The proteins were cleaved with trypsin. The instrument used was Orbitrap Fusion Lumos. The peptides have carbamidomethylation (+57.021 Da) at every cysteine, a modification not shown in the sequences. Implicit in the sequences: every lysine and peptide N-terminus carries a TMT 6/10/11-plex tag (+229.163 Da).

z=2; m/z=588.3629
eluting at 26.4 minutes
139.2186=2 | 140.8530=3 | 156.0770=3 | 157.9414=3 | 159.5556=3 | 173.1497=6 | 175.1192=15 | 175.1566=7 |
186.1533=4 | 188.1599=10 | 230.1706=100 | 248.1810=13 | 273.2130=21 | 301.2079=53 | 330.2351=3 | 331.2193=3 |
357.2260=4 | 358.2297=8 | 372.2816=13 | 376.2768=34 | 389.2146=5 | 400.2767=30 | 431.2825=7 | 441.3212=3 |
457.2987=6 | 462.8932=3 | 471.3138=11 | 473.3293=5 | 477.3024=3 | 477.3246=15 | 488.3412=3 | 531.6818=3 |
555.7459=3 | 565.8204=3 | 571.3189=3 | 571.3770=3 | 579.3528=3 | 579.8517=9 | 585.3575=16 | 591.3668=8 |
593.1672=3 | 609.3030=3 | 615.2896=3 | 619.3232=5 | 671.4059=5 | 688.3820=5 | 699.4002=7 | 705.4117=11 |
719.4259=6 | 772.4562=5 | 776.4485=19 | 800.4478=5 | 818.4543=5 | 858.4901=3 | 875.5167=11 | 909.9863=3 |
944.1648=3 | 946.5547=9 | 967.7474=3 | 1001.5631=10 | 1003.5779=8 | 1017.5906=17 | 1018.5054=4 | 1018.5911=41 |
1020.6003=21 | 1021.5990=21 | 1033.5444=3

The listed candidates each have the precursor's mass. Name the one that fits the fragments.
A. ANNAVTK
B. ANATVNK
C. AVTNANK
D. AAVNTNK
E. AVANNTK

E: AVANNTK. Per candidate, the matched b and y ions number 6 for A, 4 for B, 6 for C, 8 for D and 12 for E.

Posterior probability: 0.99
Peak labels: 230.1706 tag ion | 273.2130 a1 | 301.2079 b1 | 372.2816 a2 | 376.2768 y1 | 400.2767 b2 | 471.3138 b3 | 477.3246 y2 | 579.3528 p-18^2+ | 579.8517 p-17^2+ | 585.3575 b4 | 591.3668 y3 | 671.4059 a5 | 688.3820 y4-17 | 699.4002 b5 | 705.4117 y4 | 772.4562 a6 | 776.4485 y5 | 800.4478 b6 | 858.4901 y6-17 | 875.5167 y6